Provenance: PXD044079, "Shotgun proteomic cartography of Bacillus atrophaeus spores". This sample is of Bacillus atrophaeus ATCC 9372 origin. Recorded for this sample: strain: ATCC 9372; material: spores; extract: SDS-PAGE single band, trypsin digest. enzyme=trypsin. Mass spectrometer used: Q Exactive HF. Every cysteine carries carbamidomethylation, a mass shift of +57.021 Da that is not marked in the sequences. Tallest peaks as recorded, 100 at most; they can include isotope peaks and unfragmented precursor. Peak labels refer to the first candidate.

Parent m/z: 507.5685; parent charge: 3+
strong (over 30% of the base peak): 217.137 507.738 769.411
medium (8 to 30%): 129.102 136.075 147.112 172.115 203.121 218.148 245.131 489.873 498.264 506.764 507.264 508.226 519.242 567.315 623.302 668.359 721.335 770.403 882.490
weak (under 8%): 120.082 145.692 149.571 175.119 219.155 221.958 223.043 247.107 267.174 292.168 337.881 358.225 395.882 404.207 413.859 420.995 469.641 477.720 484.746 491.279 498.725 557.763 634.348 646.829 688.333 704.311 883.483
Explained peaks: 129.102 = y_1-H2O, 203.121 = a_2, 147.112 = y_1, 519.242 = y_5, 218.148 = y_2, 404.207 = y_4, 704.311 = y_7, 688.333 = b_6
Leading candidate: MVKEAEENADADAK - very likely
Mods: none
Chemical formula: C61H101N17O26S
Error: +0.8 ppm
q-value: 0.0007
Source protein: Chaperone protein DnaK (dnaK, A0ABN3ZBE7)
Residues: 485-498
Stretches of unproven order: M1-E6, N8-A9, A11-D12